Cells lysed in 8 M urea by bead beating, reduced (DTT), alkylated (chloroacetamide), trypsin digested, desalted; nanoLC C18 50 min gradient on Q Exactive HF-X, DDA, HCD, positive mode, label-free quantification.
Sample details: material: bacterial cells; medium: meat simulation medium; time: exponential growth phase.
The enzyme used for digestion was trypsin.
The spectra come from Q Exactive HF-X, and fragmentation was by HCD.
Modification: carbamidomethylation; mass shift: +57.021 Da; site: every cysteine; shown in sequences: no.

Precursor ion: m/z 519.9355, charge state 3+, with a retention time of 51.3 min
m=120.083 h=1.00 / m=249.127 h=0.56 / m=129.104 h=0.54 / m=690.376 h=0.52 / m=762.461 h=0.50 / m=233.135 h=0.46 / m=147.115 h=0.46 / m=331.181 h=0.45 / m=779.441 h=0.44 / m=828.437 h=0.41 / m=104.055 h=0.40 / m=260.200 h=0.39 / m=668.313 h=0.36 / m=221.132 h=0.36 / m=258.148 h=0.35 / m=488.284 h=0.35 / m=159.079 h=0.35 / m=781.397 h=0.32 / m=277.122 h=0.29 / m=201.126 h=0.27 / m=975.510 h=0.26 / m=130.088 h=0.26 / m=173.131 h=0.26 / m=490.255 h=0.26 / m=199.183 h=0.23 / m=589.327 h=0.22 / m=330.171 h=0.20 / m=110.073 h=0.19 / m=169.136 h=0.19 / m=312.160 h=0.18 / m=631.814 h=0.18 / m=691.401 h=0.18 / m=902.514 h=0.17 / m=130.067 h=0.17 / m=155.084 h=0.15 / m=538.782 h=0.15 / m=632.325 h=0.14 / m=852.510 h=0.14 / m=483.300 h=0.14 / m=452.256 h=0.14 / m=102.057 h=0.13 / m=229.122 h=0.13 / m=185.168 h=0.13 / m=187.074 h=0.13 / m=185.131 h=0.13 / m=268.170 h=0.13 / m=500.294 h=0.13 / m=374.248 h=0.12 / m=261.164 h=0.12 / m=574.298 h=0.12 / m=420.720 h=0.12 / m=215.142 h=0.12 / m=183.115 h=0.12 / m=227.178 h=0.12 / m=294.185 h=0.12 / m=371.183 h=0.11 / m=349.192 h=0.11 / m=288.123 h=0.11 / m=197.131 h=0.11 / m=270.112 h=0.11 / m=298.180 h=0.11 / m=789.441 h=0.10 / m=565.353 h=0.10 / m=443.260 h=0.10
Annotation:
mz,ion
147.115,y1 +K
260.200,y2 +L
490.255,y4 +DD
589.327,y5 +V
690.376,y6 +T
789.441,y7 +V
129.104,y1-H2O
130.088,y1-NH3
331.181,a3
104.055,imm M
110.073,imm H
Leading candidate: MNLHSWVTVDDLK
P(correct): 0.99
Calculated monoisotopic mass: 1556.7657 Da | Error: +12.2 ppm | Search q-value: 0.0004 | Neutral mass: 1556.785 Da | Order taken from the database: M1-W6